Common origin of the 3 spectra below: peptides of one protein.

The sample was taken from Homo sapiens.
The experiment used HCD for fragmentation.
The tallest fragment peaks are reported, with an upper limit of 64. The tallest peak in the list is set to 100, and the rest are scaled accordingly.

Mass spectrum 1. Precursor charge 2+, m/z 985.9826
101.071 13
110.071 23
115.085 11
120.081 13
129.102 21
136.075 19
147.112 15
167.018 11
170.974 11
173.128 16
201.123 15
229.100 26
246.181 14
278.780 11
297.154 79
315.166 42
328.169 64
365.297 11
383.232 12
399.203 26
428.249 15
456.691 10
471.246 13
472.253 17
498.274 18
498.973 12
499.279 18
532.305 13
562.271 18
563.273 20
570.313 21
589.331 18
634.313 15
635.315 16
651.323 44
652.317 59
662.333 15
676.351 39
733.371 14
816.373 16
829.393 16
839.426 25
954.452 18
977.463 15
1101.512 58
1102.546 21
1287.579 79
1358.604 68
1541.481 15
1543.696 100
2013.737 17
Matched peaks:
147.112,y1+ +K
246.181,y2+ +V
532.305,y5+ +SQA
589.331,y6+ +G
676.351,y7+ +S
839.426,y8+ +Y
954.452,y9+ +D
1101.512,y10+ +F
1287.579,y12+ +GE
1358.604,y13+ +A
1543.696,y15+ +GQ
315.166,b4+
428.249,b5+ +I
129.102,y1-H2O+
297.154,b4-H2O+
977.463,parent-NH3++
173.128,int(LS-CO)
201.123,int(LS)
101.071,imm(Q)
120.081,imm(F)
136.075,imm(Y)
Sequence: GGLSIGQAGEFDYSGSQAVK (confidence 90%)

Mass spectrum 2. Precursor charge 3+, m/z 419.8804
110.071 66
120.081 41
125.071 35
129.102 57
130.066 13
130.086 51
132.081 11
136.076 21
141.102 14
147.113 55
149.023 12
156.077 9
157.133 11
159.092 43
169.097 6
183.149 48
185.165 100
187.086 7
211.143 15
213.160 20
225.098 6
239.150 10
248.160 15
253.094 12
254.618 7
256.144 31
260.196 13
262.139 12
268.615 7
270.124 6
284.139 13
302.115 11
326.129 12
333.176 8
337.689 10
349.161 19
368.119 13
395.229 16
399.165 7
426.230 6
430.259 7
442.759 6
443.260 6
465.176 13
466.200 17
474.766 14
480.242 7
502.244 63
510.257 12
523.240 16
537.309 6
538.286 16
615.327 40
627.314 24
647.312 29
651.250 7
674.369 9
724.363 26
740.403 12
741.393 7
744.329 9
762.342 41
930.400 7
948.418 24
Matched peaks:
147.113,y1+ +K
248.160,y2+ +T
395.229,y3+ +F
510.257,y4+ +D
647.312,y5+ +H
762.342,y6+ +N(+0.98)
948.418,y7+ +W
523.240,y8++ +P
349.161,y8+++
213.160,b2+ +LV
129.102,y1-H2O+
130.086,y1-NH3+
744.329,y6-H2O+
466.200,y7-NH3++
185.165,a2+
225.098,int(N(+0.98)H-CO)
253.094,int(N(+0.98)H)
256.144,int(PW-CO)
284.139,int(PW)
302.115,int(WN(+0.98))
368.119,int(N(+0.98)HD)
399.165,int(PWN(+0.98))
651.250,int(PWN(+0.98)HD)
110.071,imm(H)
120.081,imm(F)
159.092,imm(W)
Sequence: LVPWN(+0.98)HDFTK (confidence 99%)

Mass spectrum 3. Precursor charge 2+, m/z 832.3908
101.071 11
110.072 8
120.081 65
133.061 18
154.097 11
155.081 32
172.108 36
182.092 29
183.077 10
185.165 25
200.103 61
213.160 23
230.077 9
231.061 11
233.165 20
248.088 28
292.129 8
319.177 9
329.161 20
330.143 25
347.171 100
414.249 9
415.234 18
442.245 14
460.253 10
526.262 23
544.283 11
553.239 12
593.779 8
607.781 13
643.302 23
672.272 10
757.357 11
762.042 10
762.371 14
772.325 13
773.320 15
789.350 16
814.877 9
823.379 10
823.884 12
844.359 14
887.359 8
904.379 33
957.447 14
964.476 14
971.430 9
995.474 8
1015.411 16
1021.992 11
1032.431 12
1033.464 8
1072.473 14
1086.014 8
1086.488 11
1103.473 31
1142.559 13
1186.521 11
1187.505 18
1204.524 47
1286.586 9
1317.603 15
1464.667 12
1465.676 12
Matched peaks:
133.061,y1+ +N
248.088,y2+ +D
789.350,y7+
904.379,y8+ +N(+0.98)
1032.431,y9+ +Q
1103.473,y10+ +A
1204.524,y11+ +T
1317.603,y12+ +I
1464.667,y13+ +F
200.103,b2+ +QA
347.171,b3+ +F
460.253,b4+ +I
230.077,y2-H2O+
231.061,y2-NH3+
772.325,y7-NH3+
887.359,y8-NH3+
1015.411,y9-NH3+
1186.521,y11-H2O+
1187.505,y11-NH3+
182.092,b2-H2O+
183.077,b2-NH3+
329.161,b3-H2O+
330.143,b3-NH3+
442.245,b4-H2O+
607.781,b11-H2O++
1286.586,b12-NH3+
643.302,b12-H2O++
757.357,b14-H2O++
101.071,a1+
172.108,a2+
319.177,a3+
823.379,parent-H2O++
292.129,int(GYA)
110.072,imm(H)
120.081,imm(F)
823.884,parent-H2O++ isotope
1465.676,y13+ isotope
Sequence: QAFITAQN(+0.98)HGYALDN (confidence 98%)

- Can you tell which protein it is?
  Carbamoyl-phosphate synthase [ammonia], mitochondrial (CPS1, P31327).

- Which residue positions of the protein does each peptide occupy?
  LVPWNHDFTK (244-253), QAFITAQNHGYALDN (329-343), GGLSIGQAGEFDYSGSQAVK (431-450).

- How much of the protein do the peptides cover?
  3%, that is 45 of 1500 residues.